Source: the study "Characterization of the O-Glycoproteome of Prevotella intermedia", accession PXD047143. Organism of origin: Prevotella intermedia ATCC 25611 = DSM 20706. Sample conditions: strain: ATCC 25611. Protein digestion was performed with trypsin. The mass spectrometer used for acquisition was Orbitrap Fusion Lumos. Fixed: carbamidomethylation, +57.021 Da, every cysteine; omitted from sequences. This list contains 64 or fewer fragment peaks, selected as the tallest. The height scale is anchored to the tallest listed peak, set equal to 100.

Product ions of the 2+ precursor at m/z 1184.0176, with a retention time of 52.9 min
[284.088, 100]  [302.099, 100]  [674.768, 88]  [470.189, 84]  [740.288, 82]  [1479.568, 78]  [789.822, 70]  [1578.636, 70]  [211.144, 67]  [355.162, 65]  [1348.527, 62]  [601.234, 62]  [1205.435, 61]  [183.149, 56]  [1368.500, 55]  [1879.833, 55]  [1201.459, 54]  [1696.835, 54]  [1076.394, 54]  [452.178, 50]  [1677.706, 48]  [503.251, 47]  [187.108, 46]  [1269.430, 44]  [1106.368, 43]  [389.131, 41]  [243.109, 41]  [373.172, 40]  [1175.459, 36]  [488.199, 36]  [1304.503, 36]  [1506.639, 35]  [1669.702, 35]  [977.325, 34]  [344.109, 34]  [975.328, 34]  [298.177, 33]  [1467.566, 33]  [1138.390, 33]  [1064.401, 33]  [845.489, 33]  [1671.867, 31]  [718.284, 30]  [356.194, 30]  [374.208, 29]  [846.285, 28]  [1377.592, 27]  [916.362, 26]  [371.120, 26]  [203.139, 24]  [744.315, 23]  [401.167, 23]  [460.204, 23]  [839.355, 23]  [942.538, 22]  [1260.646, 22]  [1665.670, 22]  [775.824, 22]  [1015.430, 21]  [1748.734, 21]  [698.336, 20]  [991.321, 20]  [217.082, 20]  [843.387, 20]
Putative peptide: EGDVSPLYECGDNDHFMVVAL
P(correct): 90%
Other candidates: none
Mods: only the fixed ones
Chemical formula: C102H151N25O36S2
Calculated monoisotopic mass: 2366.0195 Da
Precursor mass error: +0.5 ppm
Bond coverage: 7 of 20
Observed mass: 2366.021 Da
Matched peaks: 203.139 = y2, 284.088 = b3-18, 298.177 = int(SPL), 302.099 = b3, 373.172 = a4, 374.208 = int(PLY), 401.167 = b4, 460.204 = a5, 470.189 = b5-18, 488.199 = b5, 503.251 = int(PLYE), 698.336 = b7, 843.387 = b8-18, 1304.503 = b12-18, 1377.592 = y12, 1506.639 = y13, 1669.702 = y14, 1879.833 = y16